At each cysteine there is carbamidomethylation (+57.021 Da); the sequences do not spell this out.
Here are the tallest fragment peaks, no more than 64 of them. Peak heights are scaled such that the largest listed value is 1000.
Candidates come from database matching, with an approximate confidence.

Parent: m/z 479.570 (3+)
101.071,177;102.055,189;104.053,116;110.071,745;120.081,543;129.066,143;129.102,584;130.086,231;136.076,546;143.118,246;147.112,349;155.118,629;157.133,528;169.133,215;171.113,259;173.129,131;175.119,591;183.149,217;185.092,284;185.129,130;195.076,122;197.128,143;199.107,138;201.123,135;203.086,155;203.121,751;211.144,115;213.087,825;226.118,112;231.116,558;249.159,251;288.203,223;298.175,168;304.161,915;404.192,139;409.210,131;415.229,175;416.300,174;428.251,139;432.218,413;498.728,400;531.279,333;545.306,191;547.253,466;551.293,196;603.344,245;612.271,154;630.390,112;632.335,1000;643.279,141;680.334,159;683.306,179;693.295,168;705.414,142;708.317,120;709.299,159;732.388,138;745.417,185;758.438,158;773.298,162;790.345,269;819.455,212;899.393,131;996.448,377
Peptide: VMLPPGAQHSDER (almost certain)
PTMs: none
Calculated monoisotopic mass: 1435.6878 Da
Explained intensity: 31%
Protein match: Afadin (Afdn, Q9QZQ1)
Position in protein: 300-312
Taxon: Mus musculus
Precursor neutral mass: 1435.688 Da
Residues the ladder does not order: V1-M2, G6-Q8, H9-D11
Fragment assignments:
304.161  y2
203.121  a2
110.071  immonium H
175.119  y1
231.116  b2
547.253  y10++
498.728  y9++
996.448  y9
102.055  immonium E
101.071  immonium Q
643.279  y5
899.393  y8
104.053  immonium M
226.118  internal PGA

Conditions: Organism of origin: Mus musculus. Sample conditions: material: whole brain lysate immunoprecipitate; treatment: control IgG IP; extract: gel plug in-gel tryptic digest. Digest: trypsin. Instrument of acquisition: Q Exactive Plus.